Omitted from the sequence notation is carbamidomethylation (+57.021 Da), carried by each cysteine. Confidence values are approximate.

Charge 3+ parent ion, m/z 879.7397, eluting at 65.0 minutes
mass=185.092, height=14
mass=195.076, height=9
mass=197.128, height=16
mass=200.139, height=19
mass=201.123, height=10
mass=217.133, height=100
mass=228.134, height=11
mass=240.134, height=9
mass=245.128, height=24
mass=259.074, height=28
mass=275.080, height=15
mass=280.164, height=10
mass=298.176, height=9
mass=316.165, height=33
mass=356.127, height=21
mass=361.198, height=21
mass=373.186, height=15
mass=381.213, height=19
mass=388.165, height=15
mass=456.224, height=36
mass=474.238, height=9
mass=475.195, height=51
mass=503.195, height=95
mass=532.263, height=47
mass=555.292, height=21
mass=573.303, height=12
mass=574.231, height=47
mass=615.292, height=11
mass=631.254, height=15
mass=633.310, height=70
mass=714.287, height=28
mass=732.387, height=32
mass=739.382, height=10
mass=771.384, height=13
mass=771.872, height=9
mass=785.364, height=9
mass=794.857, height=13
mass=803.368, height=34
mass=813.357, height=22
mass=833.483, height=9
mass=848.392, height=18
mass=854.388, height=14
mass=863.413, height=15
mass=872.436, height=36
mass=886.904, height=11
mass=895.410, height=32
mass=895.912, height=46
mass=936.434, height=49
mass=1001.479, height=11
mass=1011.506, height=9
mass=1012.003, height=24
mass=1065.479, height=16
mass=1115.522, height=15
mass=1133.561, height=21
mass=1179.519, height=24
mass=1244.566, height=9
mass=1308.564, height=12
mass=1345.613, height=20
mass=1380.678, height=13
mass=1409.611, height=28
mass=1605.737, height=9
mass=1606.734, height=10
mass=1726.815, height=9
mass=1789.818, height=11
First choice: QM[Oxidation]PFAGTVPSPVTENEGM[Oxidation]VTGNWR
Chance of being right: 90%
Modified residues: oxidation on M2 and oxidation on M18 | Molecular formula: C113H173N31O38S2 | Monoisotopic mass: 2636.1999 Da | Mass error: -1.0 ppm | Share of listed intensity explained: 74% | Cleavages seen: 10 of 23
What each peak is:
217.133: internal-PF-CO
503.195: b4-NH3+
633.310: y5+
936.434: y8+
532.263: y4+
574.231: b5-NH3+
895.912: y16++ isotope
456.224: b4-CH4SO+
872.436: y8-CH4SO+
803.368: y14++
316.165: internal-PFA
895.410: y16++
259.074: b2-NH3+
1409.611: y12+
245.128: internal-PF
1179.519: y10+
356.127: b3-NH3+
361.198: y2+
1345.613: y12-CH4SO+
381.213: internal-VPSP
848.392: b8+
1065.479: y9+
197.128: internal-VP
863.413: y16-CH4SO++
1115.522: y10-CH4SO+
373.186: internal-PFAG
631.254: b6-NH3+
185.092: internal-PS
794.857: y14-NH3++
1308.564: y11+
573.303: internal-PFAGTV
886.904: y16-NH3++
1001.479: y9-CH4SO+
1789.818: y16+
280.164: internal-TVP-H2O
1606.734: y14+ isotope
201.123: internal-TV
298.176: internal-TVP
474.238: internal-PFAGT
1244.566: y11-CH4SO+
1605.737: y14+

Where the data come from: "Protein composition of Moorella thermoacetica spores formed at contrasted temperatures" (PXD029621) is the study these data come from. This sample is of Moorella thermoacetica ATCC 39073 origin. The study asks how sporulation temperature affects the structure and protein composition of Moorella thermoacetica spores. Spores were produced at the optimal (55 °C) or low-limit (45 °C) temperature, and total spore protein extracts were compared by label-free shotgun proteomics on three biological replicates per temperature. Sample details: strain: ATCC 39073; material: spores; treatment: sporulation at 55 °C; medium: meat liver agar; extract: total spore protein extract. Protein digestion was performed with trypsin. Instrument: Exactive Plus, HCD.